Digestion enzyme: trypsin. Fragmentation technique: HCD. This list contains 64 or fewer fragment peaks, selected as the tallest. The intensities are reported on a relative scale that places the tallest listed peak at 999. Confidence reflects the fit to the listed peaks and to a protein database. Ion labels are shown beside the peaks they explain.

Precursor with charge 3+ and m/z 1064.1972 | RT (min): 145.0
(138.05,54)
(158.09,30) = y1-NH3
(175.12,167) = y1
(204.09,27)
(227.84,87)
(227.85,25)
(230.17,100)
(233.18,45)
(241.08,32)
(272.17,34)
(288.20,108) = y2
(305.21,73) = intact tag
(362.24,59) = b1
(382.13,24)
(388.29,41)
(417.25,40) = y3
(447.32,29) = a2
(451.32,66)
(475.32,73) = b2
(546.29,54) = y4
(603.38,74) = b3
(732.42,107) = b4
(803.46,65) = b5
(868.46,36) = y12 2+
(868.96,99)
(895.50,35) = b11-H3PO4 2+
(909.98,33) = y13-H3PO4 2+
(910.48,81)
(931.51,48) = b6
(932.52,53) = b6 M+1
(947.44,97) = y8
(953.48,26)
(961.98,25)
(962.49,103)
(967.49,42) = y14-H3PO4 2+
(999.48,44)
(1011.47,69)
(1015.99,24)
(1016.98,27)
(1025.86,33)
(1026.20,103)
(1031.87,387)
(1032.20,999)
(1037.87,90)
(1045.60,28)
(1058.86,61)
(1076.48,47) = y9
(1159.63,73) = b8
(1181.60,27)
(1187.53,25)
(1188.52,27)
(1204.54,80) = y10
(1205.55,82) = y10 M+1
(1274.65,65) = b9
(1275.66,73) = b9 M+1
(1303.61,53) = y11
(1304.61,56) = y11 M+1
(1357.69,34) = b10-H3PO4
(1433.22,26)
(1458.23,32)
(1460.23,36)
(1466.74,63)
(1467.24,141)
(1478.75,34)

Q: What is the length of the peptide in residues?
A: It contains 22 residues.

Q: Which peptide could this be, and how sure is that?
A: [TMTpro]-GLQEAQLDDT[Phospho]K[TMTpro]VQEGSQEEELR
Estimated confidence: very strong

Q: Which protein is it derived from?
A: FYVE and coiled-coil domain-containing protein 1 (FYCO1, Q9BQS8), residues 594 to 615.

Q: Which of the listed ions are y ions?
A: y1, y2, y3, y4, y8, y9, y10, y11 and y12.

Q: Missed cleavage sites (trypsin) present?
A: Yes, 1: after K11.